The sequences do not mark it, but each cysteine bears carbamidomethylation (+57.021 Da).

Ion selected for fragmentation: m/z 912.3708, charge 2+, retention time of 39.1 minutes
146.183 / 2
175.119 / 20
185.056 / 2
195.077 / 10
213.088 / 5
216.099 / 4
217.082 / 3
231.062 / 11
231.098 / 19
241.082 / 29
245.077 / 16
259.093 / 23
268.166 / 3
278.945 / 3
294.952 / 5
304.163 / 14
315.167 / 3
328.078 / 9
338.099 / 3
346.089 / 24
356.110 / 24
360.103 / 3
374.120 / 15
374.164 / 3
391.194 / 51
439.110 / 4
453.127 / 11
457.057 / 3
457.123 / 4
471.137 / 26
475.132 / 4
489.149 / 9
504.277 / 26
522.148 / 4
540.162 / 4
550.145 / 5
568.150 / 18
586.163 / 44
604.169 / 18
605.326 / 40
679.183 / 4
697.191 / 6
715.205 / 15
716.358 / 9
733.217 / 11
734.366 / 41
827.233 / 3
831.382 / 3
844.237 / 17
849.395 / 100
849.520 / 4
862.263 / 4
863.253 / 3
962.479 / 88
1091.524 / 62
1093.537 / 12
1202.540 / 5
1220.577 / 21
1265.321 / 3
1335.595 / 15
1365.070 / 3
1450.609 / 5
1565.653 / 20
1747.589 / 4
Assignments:
* 175.119 = y1
* 304.163 = y2
* 391.194 = y3
* 504.277 = y4
* 605.326 = y5
* 734.366 = y6
* 849.395 = y7
* 962.479 = y8
* 1091.524 = y9
* 1220.577 = y10
* 1335.595 = y11
* 1450.609 = y12
* 1565.653 = y13
* 259.093 = b2
* 374.120 = b3
* 489.149 = b4
* 604.169 = b5
* 733.217 = b6
* 862.263 = b7
* 374.164 = y3-NH3
* 716.358 = y6-H2O
* 831.382 = y7-H2O
* 241.082 = b2-H2O
* 356.110 = b3-H2O
* 471.137 = b4-H2O
* 586.163 = b5-H2O
* 715.205 = b6-H2O
* 231.098 = a2
* 217.082 = internal SE
* 231.062 = internal DD
* 245.077 = internal ED
* 346.089 = internal DDD
* 360.103 = internal EDD
* 475.132 = internal EDDD
Ranked matches:
1) EEDDDEELDETLSER: 99%
Error: +2.3 ppm
Bond coverage: 13 of 14
Protein: Mitochondrial import receptor subunit TOM22 homolog (TOMM22, Q9NS69)
Protein's organism: Homo sapiens
Neutral mass: 1822.727 Da
Order taken from the database: none

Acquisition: This sample is of Homo sapiens origin. Fragmented using HCD.